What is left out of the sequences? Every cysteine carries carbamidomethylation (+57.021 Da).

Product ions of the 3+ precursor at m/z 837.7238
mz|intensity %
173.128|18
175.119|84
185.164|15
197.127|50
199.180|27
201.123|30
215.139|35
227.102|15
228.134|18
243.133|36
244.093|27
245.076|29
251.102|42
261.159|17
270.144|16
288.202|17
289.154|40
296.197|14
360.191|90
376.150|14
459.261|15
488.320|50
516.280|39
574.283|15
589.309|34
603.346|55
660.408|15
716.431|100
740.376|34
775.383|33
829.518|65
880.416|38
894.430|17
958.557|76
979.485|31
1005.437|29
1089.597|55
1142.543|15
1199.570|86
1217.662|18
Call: ELDECFAQANDQMEILDSLIR selected as M+1 (good)
PTMs: only the fixed ones
Calculated mass: 2509.1465 Da
Protein's organism: Homo sapiens
Measured neutral mass: 2510.150 Da (M+1 peak)
Residues the ladder does not order: E1-L2, D3-D11, S18-L19
Annotation:
int. SL-CO 173.13
y1+ 175.12
int. SL 201.12
a2+ 215.14
b2+ 243.13
int. DQ 244.09
int. DE 245.08
y2+ 288.20
y4+ 488.32
y5+ 603.35
y6+ 716.43
y7+ 829.52
y8+ 958.56
y9+ 1089.60
y10+ 1217.66

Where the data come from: Organism of origin: Homo sapiens. Conditions of this sample: material: colon mucosal biopsy (sigmoid colon); clinical group: healthy; treatment: formalin-fixed paraffin-embedded; time: 0 min before stabilization; method: label-free nanoLC-MS/MS, Q Exactive Plus, positive HCD. Proteolysis: trypsin. Fragmentation method: HCD.